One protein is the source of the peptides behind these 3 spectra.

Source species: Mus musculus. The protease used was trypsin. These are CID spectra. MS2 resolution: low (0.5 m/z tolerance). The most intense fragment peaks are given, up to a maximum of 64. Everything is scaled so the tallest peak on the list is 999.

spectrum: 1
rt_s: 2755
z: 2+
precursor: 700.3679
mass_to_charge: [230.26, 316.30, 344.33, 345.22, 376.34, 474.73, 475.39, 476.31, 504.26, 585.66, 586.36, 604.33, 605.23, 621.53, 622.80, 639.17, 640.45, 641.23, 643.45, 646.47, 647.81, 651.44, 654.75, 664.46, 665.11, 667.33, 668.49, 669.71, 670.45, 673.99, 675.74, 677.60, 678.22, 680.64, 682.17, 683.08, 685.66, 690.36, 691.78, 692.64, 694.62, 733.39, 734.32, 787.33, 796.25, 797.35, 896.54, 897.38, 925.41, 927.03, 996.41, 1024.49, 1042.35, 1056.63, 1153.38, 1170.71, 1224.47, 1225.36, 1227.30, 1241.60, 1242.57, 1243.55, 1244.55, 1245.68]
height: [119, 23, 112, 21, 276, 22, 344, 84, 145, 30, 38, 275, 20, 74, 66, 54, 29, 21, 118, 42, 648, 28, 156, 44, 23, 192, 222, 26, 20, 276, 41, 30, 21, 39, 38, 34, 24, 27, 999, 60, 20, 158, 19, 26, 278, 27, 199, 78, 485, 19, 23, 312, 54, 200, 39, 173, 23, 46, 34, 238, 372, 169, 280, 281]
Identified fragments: 376.34 [y1], 475.39 [y2], 604.33 [y3], 733.39 [y4], 896.54 [y5], 1056.63 [y6], 344.33 [b1], 504.26 [b2], 667.33 [b3], 796.25 [b4], 925.41 [b5], 1024.49 [b6], 586.36 [y3-H2O], 316.30 [a1], 691.78 [parent-H2O^2], 605.23 [y3 iso1], 734.32 [y4 iso1], 797.35 [b4 iso1]
Candidates:
1. [+229.1629]-NC[+57.0215]YEEVK[+229.1629] (prob. 99%)

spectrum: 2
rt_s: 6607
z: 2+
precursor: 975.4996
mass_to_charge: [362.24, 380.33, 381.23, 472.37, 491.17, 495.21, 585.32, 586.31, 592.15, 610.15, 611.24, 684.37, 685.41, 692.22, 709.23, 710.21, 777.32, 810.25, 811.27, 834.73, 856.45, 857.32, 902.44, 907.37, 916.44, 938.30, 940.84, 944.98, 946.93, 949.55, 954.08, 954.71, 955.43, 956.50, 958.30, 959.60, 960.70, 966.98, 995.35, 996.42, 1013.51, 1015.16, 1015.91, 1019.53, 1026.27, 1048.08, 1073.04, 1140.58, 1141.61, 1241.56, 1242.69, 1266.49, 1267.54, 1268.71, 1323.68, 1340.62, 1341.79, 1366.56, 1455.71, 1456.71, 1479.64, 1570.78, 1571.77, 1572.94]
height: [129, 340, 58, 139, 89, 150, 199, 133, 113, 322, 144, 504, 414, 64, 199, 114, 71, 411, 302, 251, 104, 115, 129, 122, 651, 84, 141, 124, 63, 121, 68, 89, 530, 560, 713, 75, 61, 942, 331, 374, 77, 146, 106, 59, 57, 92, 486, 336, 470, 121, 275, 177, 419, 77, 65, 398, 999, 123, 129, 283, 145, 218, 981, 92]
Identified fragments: 495.21 [y4], 610.15 [y5], 709.23 [y6], 810.25 [y7], 938.30 [y8], 995.35 [y9], 1266.49 [y12], 472.37 [b2], 585.32 [b3], 684.37 [b4], 856.45 [b6], 955.43 [b7], 1140.58 [b9], 1241.56 [b10], 1340.62 [b11], 1455.71 [b12], 1570.78 [b13], 592.15 [y5-H2O], 692.22 [y6-NH3], 1323.68 [b11-NH3], 611.24 [y5 iso1], 710.21 [y6 iso1]
Candidates:
1. [+229.1629]-EILVGDVGQTVDDPYT (prob. 99%)

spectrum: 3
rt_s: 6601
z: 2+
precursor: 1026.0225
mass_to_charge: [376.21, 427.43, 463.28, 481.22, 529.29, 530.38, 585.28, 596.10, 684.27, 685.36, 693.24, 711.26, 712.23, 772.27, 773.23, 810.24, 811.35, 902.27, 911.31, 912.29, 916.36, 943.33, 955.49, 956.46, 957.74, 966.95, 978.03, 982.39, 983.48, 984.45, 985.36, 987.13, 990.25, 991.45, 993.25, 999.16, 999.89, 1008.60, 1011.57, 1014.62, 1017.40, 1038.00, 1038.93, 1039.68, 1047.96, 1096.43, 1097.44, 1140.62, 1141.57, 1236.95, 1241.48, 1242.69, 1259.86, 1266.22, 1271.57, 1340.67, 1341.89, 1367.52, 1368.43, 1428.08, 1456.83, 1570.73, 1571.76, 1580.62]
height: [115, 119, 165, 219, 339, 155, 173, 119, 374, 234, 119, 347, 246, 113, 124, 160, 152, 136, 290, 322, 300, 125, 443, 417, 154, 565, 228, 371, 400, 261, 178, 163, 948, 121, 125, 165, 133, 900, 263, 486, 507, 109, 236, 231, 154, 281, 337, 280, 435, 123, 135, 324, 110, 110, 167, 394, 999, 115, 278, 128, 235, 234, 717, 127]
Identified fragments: 481.22 [y4], 596.10 [y5], 711.26 [y6], 810.24 [y7], 911.31 [y8], 1096.43 [y10], 1367.52 [y13], 585.28 [b3], 684.27 [b4], 955.49 [b7], 1140.62 [b9], 1241.48 [b10], 1340.67 [b11], 1570.73 [b13], 693.24 [y6-H2O]
Candidates:
1. [+229.1629]-EILVGDVGQTVDDPYTT (prob. 99%)

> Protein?
Cofilin-1 (Cfl1, P18760).

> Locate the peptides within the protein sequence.
EILVGDVGQTVDDPYT (54-69), EILVGDVGQTVDDPYTT (54-70), NCYEEVK (138-144).

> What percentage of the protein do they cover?
The sequence coverage is 24 of 166 residues, equal to 14%.